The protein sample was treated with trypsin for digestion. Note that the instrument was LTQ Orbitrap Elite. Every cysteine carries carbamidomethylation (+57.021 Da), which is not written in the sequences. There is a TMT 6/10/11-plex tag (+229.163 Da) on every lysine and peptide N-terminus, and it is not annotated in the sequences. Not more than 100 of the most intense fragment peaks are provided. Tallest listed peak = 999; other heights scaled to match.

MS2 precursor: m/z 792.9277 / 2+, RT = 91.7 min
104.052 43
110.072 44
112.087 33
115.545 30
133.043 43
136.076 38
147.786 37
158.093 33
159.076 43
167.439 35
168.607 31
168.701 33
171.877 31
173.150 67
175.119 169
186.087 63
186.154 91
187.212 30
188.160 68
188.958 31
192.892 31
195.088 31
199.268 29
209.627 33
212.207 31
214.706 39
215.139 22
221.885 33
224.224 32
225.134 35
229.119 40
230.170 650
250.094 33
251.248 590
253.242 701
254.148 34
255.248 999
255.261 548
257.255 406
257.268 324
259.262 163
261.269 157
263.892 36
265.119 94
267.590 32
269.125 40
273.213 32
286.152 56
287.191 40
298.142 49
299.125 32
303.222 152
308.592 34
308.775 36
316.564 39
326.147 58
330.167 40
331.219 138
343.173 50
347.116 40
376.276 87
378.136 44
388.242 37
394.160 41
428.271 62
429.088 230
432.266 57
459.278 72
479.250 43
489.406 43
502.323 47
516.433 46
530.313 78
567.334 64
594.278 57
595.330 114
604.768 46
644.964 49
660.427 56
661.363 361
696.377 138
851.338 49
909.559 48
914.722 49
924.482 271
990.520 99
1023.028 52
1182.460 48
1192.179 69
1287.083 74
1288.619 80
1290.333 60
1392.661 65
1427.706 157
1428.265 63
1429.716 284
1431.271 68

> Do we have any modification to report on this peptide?
None to report.

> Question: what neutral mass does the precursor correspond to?
Subtract 1.00728 from the m/z and multiply the result by 2: 1583.841 Da.

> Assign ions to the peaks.
- 112.087: Imm-R-NH3
- 136.076: Imm-Y
- 158.093: y(1)-NH3
- 175.119: y(1)
- 230.170: tag ion
- 286.152: y(2)-NH3
- 303.222: a(1)
- 331.219: b(1)
- 343.173: y(3)-NH3
- 432.266: b(2)
- 567.334: a(3)
- 595.330: b(3)
- 661.363: y(6)
- 696.377: b(4)
- 924.482: b(6)
- 990.520: y(9)

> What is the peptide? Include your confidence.
#1 TTYTLDVTTGQR: 0.99

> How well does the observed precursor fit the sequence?
With a calculated m/z of 792.9252, the error comes to +3.2 ppm.

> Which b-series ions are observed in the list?
b1, b2, b3, b4 and b6.

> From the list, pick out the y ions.
y1, y6 and y9.